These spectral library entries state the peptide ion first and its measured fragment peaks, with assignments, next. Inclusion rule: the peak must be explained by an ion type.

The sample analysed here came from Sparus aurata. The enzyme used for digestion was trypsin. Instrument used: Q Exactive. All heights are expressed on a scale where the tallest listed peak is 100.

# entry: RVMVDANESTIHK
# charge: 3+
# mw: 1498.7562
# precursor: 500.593
             mz    norm. int. %      assignment
===============================================
        601.312             100              b5
        110.072              65      immonium H
        129.102              54          y1-H2O
        387.217              37              b3
        672.349              36              b6
        147.113              36              y1
        130.086              31          y1-NH3
        284.172              29              y2
        486.285              28              b4
        585.338              25              y5
        786.389              23              b7
        266.161              17          y2-H2O
        714.378              15              y6
        104.053              15      immonium M
        256.176              11              b2
        120.081              11       b2-NH3 2+
        498.303              10              y4
        458.289              10              a4
        215.139               8     TI internal
        696.366               8          y6-H2O
        359.222               7              a3
        112.087               7  immonium R-NH3
        197.128               6 TI-H2O internal
        439.228               6   STIH internal
Chance of being right: 99%

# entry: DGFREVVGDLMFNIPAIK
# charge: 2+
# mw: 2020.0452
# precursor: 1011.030
             mz    norm. int. %      assignment
===============================================
        428.286             100              y4
       1566.773              43        a14 iso1
       1565.778              35             a14
        260.197              32              y2
       1481.694              31        b13 iso1
        169.097              27     PA internal
       1219.580              26             b11
       1480.687              25             b13
       1594.778              23        b14 iso1
        953.515              19          y17 2+
        975.453              18              b9
        282.181              16    IPA internal
       1089.543              16        b10 iso1
       1088.535              14             b10
       1593.766              13             b14
        262.119              13     FN internal
        141.102              11  PA-CO internal
        147.113              11              y1
       1366.636              10             b12
Chance of being right: 99%